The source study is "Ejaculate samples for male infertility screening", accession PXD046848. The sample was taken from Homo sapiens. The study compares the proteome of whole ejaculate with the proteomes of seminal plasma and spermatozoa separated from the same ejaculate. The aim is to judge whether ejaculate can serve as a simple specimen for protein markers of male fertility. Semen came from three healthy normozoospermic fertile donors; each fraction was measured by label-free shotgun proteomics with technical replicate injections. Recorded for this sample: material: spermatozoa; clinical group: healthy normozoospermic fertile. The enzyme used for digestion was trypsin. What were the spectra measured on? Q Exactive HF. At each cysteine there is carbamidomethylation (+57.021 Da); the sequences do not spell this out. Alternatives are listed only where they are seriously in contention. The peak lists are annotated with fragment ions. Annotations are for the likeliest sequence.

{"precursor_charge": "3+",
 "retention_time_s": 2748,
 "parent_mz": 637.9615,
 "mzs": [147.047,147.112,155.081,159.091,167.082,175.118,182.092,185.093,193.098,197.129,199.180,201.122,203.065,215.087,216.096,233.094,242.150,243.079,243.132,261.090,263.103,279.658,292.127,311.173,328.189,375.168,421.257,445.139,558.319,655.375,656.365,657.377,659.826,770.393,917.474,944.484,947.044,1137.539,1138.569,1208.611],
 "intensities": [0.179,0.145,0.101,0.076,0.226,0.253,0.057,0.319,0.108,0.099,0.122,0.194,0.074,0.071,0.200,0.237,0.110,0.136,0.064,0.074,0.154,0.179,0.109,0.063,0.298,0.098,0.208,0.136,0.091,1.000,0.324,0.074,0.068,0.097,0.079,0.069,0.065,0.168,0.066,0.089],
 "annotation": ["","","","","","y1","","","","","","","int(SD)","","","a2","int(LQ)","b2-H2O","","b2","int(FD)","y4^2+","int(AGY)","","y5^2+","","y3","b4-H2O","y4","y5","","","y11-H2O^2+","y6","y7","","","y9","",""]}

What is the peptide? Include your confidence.
* EMSDLQAGYFDPHFVR [0.99]

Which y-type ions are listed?
y1, y3, y4, y5, y6, y7 and y9.